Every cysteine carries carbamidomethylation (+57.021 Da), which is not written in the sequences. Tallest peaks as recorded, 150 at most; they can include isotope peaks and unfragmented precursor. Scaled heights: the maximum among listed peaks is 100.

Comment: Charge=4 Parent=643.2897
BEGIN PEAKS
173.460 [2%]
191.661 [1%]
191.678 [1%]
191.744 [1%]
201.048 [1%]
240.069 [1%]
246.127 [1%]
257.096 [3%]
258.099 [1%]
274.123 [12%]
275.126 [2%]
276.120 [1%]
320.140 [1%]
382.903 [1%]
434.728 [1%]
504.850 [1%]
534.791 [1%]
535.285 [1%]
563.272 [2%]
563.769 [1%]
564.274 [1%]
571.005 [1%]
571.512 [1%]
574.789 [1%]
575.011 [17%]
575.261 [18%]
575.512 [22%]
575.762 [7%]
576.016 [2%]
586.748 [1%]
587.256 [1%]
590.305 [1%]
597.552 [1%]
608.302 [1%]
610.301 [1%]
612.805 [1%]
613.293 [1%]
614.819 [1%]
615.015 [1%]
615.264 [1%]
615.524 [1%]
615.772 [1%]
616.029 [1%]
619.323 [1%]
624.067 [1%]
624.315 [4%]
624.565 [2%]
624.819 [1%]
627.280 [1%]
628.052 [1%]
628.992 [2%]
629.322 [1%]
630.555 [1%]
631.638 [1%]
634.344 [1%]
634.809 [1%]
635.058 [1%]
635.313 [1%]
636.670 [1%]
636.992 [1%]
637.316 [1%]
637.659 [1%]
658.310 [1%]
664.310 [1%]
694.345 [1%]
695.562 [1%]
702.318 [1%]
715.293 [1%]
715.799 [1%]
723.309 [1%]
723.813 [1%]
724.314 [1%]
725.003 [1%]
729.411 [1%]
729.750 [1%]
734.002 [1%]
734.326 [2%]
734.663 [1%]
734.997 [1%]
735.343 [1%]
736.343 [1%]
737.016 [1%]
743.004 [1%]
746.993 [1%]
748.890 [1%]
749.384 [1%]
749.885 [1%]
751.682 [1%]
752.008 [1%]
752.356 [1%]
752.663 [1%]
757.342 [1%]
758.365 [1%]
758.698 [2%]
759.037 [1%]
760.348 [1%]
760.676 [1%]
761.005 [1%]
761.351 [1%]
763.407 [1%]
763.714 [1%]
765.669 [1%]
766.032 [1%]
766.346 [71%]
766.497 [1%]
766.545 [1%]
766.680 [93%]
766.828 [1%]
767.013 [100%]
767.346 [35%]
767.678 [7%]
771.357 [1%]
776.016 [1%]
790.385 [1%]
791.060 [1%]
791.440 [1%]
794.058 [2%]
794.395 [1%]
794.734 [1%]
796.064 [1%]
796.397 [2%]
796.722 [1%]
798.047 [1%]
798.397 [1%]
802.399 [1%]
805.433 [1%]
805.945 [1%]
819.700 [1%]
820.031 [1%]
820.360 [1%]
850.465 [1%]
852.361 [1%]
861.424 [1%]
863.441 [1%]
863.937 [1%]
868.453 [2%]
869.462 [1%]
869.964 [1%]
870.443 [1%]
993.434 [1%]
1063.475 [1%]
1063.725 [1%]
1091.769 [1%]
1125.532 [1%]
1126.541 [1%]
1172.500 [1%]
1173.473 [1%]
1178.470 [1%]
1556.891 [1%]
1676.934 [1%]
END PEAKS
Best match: ICPPGFYGHGCAQPCPLCVHSR, probability 60%
Measured neutral mass: 2569.130 Da
Annotation: {"246.127": "a_2", "274.123": "b_2", "275.126": "b_2 isotope", "434.728": "y_7^2+", "563.272": "y_9^2+", "563.769": "y_9^2+ isotope", "564.274": "y_9^2+ 2nd isotope", "575.011": "y_20^4+", "575.261": "y_20^4+ isotope", "575.512": "y_20^4+ 2nd isotope", "575.762": "y_20^4+ 3rd isotope", "615.015": "y_21^4+", "615.264": "y_21^4+ isotope", "658.310": "y_5", "723.309": "b_13^2+", "723.813": "b_13^2+ isotope", "724.314": "b_13^2+ 2nd isotope", "734.002": "y_19^3+", "734.326": "y_12-NH3^2+", "766.346": "y_20^3+", "766.680": "y_20^3+ isotope", "767.013": "y_20^3+ 2nd isotope", "767.346": "y_20^3+ 3rd isotope", "819.700": "y_21^3+", "820.031": "y_21^3+ isotope", "820.360": "y_21^3+ 2nd isotope", "868.453": "y_7", "869.462": "y_7 isotope", "1125.532": "y_9", "1126.541": "y_9 isotope"}

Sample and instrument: The analysed material came from Mus musculus. Conditions of this sample: run type: fraction series; strain: C57BL/6; material: cerebellum; extract: synaptosome fraction; treatment: DSSO cross-linking; fraction: SCX fraction 19. Digestion protease: trypsin. How were the spectra acquired? On LTQ Orbitrap Elite, using CID.